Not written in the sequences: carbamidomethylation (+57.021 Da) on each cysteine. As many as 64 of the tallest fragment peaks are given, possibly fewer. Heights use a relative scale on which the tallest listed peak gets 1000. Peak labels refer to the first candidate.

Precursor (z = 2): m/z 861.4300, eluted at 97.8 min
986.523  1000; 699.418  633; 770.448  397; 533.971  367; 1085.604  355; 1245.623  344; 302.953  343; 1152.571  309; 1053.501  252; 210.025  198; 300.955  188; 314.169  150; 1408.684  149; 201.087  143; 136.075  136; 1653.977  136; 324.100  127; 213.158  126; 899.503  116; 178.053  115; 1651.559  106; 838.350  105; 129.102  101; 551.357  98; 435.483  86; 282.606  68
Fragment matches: 699.418 is y6, 770.448 is y7 +A, 899.503 is y8 +E, 986.523 is y9 +S, 1085.604 is y10 +V, 1245.623 is y11 +C, 1408.684 is y12 +Y, 201.087 is b2 +EA, 314.169 is b3 +I, 324.100 is int YC, 136.075 is imm. Y
Top candidate: EAIYCVSEAPVSQLR
Certainty: 0.99
Molecular formula: C74H120N20O25S
Theoretical neutral mass: 1720.8454 Da
Precursor error: +0.0 ppm
Intensity explained: 58%
Bond coverage: 8 of 14
From protein: Ig-like domain-containing protein (igcm-3, A0A8S4QC16)
Position in protein: 57-71
Protein's organism: Caenorhabditis elegans
Precursor neutral mass: 1720.845 Da
Residues whose order the peaks leave open: E1-A2, P10-R15

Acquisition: In terms of species, the sample is from Caenorhabditis elegans. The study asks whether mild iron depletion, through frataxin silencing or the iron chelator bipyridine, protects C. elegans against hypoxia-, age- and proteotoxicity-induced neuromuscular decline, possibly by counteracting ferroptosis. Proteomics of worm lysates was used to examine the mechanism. Sample conditions: material: whole worms; extract: tryptic digest of worm lysate. enzyme=trypsin. Spectrometer: Q Exactive.